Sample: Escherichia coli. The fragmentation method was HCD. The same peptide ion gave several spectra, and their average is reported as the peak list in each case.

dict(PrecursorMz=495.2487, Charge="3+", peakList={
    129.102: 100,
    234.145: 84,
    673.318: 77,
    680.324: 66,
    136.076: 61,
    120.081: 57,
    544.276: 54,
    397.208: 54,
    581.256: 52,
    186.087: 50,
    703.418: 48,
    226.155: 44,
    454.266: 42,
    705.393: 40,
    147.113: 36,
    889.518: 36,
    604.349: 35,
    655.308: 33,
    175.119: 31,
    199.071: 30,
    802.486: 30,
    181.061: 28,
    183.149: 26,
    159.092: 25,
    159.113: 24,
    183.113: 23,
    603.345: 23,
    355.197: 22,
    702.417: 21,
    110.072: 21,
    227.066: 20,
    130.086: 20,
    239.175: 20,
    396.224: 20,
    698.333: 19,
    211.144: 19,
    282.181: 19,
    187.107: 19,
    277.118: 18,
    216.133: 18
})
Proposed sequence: EDPKEVIEFYSK
Est. probability: 99%
Modifications: none; Calculated mass: 1482.7242 Da; Backbone bonds with an ion: 6 of 11; Species: Escherichia coli; Order not shown by the fragments: E1-V6
Peak assignments: 120.081 = imm(F) | 129.102 = y1-H2O | 130.086 = y1-NH3 | 136.076 = imm(Y) | 147.113 = y1 | 216.133 = y2-H2O | 226.155 = internal PK | 227.066 = b2-H2O | 234.145 = y2 | 277.118 = internal EF | 355.197 = internal PKE | 397.208 = y3 | 454.266 = internal PKEV | 544.276 = y4 | 581.256 = b5-H2O | 655.308 = y5-H2O | 673.318 = y5 | 680.324 = b6-H2O | 698.333 = b6